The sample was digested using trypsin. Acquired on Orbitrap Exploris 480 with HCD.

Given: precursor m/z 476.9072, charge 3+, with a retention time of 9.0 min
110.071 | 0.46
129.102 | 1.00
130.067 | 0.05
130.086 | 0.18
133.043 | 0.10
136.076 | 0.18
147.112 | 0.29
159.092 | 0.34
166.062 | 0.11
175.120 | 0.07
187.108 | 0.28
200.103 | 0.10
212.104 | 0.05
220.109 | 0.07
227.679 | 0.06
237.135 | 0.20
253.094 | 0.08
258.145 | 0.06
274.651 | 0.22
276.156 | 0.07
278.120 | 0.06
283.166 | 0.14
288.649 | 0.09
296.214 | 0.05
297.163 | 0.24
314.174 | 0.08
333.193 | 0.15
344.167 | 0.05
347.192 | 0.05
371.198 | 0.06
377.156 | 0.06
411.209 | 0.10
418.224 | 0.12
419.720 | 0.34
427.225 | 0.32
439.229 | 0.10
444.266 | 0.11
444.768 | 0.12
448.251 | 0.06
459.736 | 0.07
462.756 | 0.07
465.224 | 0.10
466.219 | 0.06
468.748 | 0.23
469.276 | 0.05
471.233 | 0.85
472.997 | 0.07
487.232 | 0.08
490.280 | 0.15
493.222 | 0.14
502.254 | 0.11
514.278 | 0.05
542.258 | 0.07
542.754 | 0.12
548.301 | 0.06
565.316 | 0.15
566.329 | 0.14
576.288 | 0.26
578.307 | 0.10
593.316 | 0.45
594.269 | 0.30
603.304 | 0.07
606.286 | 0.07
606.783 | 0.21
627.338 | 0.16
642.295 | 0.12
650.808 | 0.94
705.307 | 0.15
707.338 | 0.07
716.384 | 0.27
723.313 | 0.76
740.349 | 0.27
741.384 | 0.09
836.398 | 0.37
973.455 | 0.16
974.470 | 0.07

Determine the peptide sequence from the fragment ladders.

Precursor: m/z 476.9072; charge: 3+; neutral mass: 1427.700 Da.

In the y series, reading runs from the C-terminus and begins at water plus a proton (19.018):
y1 147.112: +128.094 = K
y2 333.193: +186.081 = W
y3 493.222: +160.029 = C(+57.02)
y4 594.269: +101.047 = T
y5 723.313: +129.044 = E
y6 836.398: +113.085 = L/I
y7 973.455: +137.057 = H
Mass difference, last y ion to MH+: 455.25 = an unresolved gap

What the steps support is (455.25 Da)HLETC[+57.0215]WK; they leave the rest open. Any L could be I.

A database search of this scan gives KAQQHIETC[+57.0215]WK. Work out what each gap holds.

455.25: KAQQ, 455.249 by calculation
Calculated mass 1427.698 Da; observed 1427.700 Da.

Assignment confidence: confident
Assignments: immonium H 110.071; y1-H2O+ 129.102; y1-NH3+ 130.086; immonium C(cam) 133.043; y1+ 147.112; immonium W 159.092; int AQ 200.103; b5-NH3++ 288.649; b5++ 297.163; y2+ 333.193; b7++ 418.224; b4-NH3+ 439.229; b8++ 468.748; p-NH3+++ 471.233; y7++ 487.232; y3+ 493.222; y8-H2O++ 542.258; a5+ 565.316; b5-NH3+ 576.288; b5+ 593.316; y4+ 594.269; y9-H2O++ 606.286; y9-NH3++ 606.783; y10-NH3++ 642.295; y10++ 650.808; y5-H2O+ 705.307; y5+ 723.313; y6+ 836.398; y7+ 973.455